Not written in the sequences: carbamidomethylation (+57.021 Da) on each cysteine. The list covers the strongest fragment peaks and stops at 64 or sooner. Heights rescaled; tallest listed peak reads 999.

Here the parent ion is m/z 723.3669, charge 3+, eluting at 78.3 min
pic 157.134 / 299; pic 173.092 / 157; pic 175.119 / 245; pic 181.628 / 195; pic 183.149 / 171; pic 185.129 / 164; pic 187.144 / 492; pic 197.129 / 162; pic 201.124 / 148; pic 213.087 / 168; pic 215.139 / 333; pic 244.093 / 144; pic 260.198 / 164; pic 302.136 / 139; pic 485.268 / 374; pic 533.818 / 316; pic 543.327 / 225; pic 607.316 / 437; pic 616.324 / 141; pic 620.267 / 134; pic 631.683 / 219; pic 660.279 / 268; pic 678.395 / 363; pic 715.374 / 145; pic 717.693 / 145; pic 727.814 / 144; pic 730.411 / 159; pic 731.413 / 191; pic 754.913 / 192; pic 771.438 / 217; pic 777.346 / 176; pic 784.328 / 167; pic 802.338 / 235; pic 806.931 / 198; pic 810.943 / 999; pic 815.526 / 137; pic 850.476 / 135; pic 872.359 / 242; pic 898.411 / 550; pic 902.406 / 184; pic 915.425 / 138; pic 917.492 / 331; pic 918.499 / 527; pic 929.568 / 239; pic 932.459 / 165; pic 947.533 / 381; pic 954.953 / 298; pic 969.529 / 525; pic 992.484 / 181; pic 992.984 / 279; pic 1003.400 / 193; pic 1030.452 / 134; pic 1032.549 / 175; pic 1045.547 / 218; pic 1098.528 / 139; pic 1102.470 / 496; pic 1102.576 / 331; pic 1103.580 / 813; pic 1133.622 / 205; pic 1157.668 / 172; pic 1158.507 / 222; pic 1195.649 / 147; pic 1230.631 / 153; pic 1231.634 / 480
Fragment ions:
m/z 260.198: y2 +IK
m/z 187.144: y3²⁺ +L
m/z 815.526: y7
m/z 929.568: y8 +N
m/z 533.818: y9²⁺ +H
m/z 754.913: y13²⁺
m/z 631.683: y16³⁺ +IRD
m/z 660.279: b5
m/z 872.359: b7 +PD
m/z 1003.400: b8 +M
m/z 1102.470: b9 +V
m/z 620.267: b10²⁺ +H
m/z 727.814: b12²⁺ +NT
m/z 777.346: b13²⁺ +V
m/z 898.411: b15²⁺ +LE
m/z 954.953: b16²⁺ +L
m/z 717.693: p-NH3³⁺
Call: CDIRDPDMVHNTVLELIK (prob. 99%)
Modified residues: only the fixed ones; Elemental formula: C92H154N26O30S2; Theoretical neutral mass: 2167.0766 Da; Intensity explained: 27%; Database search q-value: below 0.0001; Observed mass: 2167.079 Da; Residues whose order the peaks leave open: C1-D2, I3-D5, P6-D7, L14-E15, I17-K18

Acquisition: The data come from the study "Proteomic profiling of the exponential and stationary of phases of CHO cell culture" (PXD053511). Species of origin: Cricetulus griseus. Sample details: strain: CHO-K1GS (non-antibody producing); material: cell pellet; medium: CD FortiCHO with 4 mM L-glutamine; treatment: cycloheximide before harvest; dose: 100 µg/ml for 5 min; time: 96 h (exponential phase). Digestion of the proteins employed trypsin. Tandem mass spectra were obtained on Orbitrap Eclipse by means of HCD fragmentation.